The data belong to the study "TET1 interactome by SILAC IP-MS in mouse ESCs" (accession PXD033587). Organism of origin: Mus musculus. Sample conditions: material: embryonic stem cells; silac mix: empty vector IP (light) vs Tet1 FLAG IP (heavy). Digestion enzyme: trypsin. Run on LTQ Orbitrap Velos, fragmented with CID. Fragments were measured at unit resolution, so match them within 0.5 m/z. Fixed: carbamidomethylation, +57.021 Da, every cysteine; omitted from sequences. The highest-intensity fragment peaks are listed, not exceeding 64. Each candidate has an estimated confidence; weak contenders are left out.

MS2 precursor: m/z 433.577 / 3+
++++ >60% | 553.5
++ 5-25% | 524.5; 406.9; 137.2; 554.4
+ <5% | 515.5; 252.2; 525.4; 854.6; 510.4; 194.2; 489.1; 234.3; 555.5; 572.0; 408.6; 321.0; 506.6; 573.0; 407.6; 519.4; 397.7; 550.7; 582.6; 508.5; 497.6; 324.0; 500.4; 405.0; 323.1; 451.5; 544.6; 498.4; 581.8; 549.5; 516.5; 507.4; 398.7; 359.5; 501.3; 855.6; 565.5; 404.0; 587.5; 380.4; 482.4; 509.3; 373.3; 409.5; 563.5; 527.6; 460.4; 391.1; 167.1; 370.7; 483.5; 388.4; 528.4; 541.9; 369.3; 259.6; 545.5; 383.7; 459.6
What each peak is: [(194.2, "b2"), (252.2, "y2"), (524.5, "b11^2"), (553.5, "y11^2")]
Sequences that fit:
1. GK(+8)GNR(+10)PGYAGAPK(+8) (98%)
Mods: a heavy SILAC label on K2, a heavy SILAC label on R5 and a heavy SILAC label on K13
Calculated monoisotopic mass: 1297.7101 Da
Explained intensity: 45%
Backbone bonds with an ion: 2 of 12
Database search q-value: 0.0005
Protein match: Lupus La protein homolog (Ssb, P32067)
Species: Mus musculus
Neutral mass: 1297.709 Da
Order taken from the database: G1-K2, G3-A11, P12-K13